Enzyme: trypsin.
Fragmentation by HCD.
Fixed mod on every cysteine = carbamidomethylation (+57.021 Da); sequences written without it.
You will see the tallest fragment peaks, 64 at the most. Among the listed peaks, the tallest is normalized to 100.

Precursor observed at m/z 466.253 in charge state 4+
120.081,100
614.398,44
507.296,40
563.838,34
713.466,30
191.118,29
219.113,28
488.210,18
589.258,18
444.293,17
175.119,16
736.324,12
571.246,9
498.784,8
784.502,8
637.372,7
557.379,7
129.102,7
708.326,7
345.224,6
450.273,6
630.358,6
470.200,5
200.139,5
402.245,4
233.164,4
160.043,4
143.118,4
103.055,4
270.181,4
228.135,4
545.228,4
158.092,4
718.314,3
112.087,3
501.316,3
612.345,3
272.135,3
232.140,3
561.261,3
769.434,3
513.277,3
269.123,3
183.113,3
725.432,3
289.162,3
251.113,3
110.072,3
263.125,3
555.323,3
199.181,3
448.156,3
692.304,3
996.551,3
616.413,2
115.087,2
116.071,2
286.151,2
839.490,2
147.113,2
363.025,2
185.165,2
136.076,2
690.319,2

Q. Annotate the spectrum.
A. y1 = 175.12; y2 = 289.16; y3 = 402.25; y4 = 501.32; y5 = 630.36; y7(2+) = 450.27; y8(2+) = 507.30; y9(2+) = 563.84; y10(2+) = 637.37; b2 = 286.15; b4 = 488.21; b5 = 589.26; b6 = 736.32; y1-17 = 158.09; y2-17 = 272.14; y5-18 = 612.35; y6-17 = 769.43; y8-17 = 996.55; y8-17(2+) = 498.78; y9-17(2+) = 555.32; b2-17 = 269.12; b4-18 = 470.20; b5-18 = 571.25; b6-18 = 718.31; a5 = 561.26; a6 = 708.33; internal IN-28 = 200.14; internal IN = 228.14; internal NLRE = 513.28; imm(R-17) = 112.09; imm(F) = 120.08

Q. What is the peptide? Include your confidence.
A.
- ERSDTFINLREVLNR	0.99

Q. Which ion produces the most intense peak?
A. m/z 120.081 corresponds to imm(F), i.e. the immonium ion of phenylalanine.